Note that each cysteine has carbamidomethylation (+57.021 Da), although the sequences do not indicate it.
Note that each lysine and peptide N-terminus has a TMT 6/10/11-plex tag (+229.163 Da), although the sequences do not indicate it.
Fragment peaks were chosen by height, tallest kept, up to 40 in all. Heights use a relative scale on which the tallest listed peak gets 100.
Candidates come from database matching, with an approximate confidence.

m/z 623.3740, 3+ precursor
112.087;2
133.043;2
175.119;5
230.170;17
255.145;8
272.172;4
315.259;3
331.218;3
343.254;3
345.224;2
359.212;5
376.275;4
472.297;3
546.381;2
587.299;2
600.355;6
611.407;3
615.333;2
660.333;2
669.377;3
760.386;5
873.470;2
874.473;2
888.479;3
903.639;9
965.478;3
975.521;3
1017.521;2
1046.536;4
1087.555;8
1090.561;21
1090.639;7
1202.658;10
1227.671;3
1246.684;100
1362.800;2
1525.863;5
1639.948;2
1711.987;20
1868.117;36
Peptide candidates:
1. IYGESADAVKK, 90%
Mods: only the fixed ones
Elemental formula: C76[13C]12H145N16[15N]3O24
Calculated monoisotopic mass: 1867.1023 Da
Bond coverage: 4 of 10
Taxon: Homo sapiens
Annotated peaks: 376.275 = y1, 903.639 = y4, 1362.800 = y9, 1525.863 = y10, 343.254 = b1, 965.478 = b7, 315.259 = a1, 1868.117 = precursor, 230.170 = whole tag

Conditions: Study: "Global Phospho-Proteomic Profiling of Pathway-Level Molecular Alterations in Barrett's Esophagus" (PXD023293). Taxonomy: Homo sapiens. Experimental condition: material: esophageal biopsy; multiplexed: Barrett's esophagus, paired adjacent normal and non-Barrett's control biopsies. The peptides come from proteins digested with trypsin. MS instrument: Q Exactive HF-X. Charge deconvolution was applied to those fragments whose charge was readable.